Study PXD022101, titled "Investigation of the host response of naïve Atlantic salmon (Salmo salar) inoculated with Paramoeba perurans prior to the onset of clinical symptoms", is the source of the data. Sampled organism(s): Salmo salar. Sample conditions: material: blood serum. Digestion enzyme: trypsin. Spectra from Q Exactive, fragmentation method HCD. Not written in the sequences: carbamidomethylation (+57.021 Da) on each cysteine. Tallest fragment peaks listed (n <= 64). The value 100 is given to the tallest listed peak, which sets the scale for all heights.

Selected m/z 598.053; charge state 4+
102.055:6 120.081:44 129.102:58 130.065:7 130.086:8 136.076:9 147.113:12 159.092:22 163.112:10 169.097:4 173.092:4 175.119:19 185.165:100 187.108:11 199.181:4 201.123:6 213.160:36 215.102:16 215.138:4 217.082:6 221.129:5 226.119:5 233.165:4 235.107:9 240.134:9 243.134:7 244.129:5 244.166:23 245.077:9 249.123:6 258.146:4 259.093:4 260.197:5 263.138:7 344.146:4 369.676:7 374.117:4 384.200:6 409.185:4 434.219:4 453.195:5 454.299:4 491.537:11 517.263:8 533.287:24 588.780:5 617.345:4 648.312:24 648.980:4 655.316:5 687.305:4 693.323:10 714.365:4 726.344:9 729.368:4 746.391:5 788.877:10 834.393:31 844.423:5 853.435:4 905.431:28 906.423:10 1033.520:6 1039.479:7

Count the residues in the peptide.
19 residues.

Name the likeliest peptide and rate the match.
1) VLVDEEKLEWDKAWDVCVR | 99%

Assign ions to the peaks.
  185.165 a2
  213.160 b2
  834.393 y6
  905.431 y7
  648.312 y5
  533.287 y4
  159.092 imm(W)
  175.119 y1
  215.102 internal VD
  187.108 internal VD-CO
  788.877 y12^2+
  693.323 y16^3+
  240.134 internal EK-H2O
  726.344 y17^3+
  245.077 internal DE
  517.263 y8^2+
  243.134 internal LE
  1039.479 y16^2+
  102.055 imm(E)
  1033.520 y8
  217.082 internal DE-CO
  244.129 internal DK
  844.423 y13-NH3^2+
  215.138 internal LE-CO
  258.146 internal EK
  259.093 internal EE
  344.146 internal VDE
  409.185 y6-NH3^2+
  374.117 internal DEE
  434.219 y3

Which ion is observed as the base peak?
m/z 185.165 represents a2, namely the first 2 residues (VL), charge 1+, minus CO.

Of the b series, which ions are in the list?
b2.

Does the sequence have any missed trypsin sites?
Yes; the enzyme missed 2, after K7 and K12.